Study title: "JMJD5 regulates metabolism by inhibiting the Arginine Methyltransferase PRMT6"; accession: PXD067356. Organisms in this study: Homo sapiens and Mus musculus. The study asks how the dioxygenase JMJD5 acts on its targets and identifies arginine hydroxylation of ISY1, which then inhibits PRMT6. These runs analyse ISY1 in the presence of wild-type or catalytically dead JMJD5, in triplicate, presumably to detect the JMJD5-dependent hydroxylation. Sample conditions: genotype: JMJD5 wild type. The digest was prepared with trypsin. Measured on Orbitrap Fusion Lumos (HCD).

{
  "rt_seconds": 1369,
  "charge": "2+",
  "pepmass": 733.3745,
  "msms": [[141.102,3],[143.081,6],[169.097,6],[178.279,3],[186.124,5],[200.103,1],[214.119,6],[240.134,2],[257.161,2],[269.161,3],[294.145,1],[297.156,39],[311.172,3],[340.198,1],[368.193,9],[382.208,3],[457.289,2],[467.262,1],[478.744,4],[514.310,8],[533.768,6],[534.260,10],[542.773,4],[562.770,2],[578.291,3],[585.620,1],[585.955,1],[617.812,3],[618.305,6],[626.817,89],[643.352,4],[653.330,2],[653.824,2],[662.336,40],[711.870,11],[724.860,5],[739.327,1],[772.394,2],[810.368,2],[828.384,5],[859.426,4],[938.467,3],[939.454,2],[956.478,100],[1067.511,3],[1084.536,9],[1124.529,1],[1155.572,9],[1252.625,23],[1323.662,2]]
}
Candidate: [+43.0058]-VAPAQPSEEGPGRK
Confidence: very likely
PTMs: carbamylation on the N-terminus; Elemental formula: C61H100N20O22; Error: +1.6 ppm; Matched intensity: 92%; Cleavages seen: 10 of 13; Stretches of unproven order: P11-K14
Interpreted peaks: 457.289 = y4, 514.310 = y5, 643.352 = y6, 772.394 = y7, 859.426 = y8, 956.478 = y9, 478.744 = y9++, 1084.536 = y10, 542.773 = y10++, 1155.572 = y11, 578.291 = y11++, 1252.625 = y12, 626.817 = y12++, 1323.662 = y13, 662.336 = y13++, 143.081 = b1, 214.119 = b2, 311.172 = b3, 382.208 = b4, 938.467 = y9-H2O, 939.454 = y9-NH3, 1067.511 = y10-NH3, 533.768 = y10-H2O++, 534.260 = y10-NH3++, 617.812 = y12-H2O++, 618.305 = y12-NH3++, 653.330 = y13-H2O++, 653.824 = y13-NH3++, 186.124 = a2, 724.860 = precursor-NH3++, 141.102 = internal-AP-CO, 169.097 = internal-AP, 200.103 = internal-AQ, 240.134 = internal-APA, 297.156 = internal-PAQ, 368.193 = internal-APAQ